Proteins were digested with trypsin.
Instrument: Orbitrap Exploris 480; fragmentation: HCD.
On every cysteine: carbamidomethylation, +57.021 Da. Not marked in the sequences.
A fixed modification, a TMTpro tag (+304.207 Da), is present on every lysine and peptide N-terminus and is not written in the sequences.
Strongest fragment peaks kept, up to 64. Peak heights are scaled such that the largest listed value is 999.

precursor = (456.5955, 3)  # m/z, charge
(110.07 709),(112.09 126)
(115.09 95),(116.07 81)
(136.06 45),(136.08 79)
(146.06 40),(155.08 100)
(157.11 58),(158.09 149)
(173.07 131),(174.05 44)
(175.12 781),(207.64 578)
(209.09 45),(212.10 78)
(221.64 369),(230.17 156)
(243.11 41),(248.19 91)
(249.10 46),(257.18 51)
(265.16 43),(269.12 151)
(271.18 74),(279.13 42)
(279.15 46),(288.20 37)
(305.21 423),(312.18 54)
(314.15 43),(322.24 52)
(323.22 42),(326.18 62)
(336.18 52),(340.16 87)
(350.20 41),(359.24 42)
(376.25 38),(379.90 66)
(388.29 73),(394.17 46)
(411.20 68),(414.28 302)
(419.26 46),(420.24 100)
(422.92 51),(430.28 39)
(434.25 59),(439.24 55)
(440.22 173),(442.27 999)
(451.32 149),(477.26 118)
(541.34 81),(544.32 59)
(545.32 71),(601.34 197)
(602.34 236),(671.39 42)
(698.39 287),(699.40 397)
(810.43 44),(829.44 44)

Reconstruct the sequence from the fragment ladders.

The precursor ion at m/z 456.5955 carries charge 3+, so its neutral mass is 1366.765 Da.

In the y series, reading runs from the C-terminus and begins at water plus a proton (19.018):
y1 175.12: +156.10 = R
y2 288.20: +113.08 = L/I
y3 359.24: +71.04 = A
y4 430.28: +71.04 = A
y5 544.32: +114.04 = N
y6 601.34: +57.02 = G
y7 698.39: +97.05 = P
Remaining mass between the last y ion and MH+: 669.38 = an unassigned stretch

From a start of one proton (1.007), the b ions read from the N-terminal end:
b1 442.27: +441.26 = H with the terminal +304.21
b2 541.34: +99.07 = V

b 541.34 plus y 698.39 differs from the neutral mass plus two protons by 129.05 = E

We match the spectrum to HVEPGNAAIR, calculated mass 1366.764 Da. Telling L from I takes more than these masses.

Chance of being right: 99%
Marked peaks:
imm. H 110.07
imm. R-NH3 112.09
int(PG) 155.08
y1-H2O 157.11
y1-NH3 158.09
y1 175.12
b1²⁺ 221.64
int(GNA) 243.11
int(PGN) 269.12
b2²⁺ 271.18
y2 288.20
intact tag 305.21
int(GNAA) 314.15
int(PGNA) 340.16
y3 359.24
int(PGNAA) 411.20
a1 414.28
y4 430.28
b1 442.27
b2 541.34
y5 544.32
y6 601.34
y7 698.39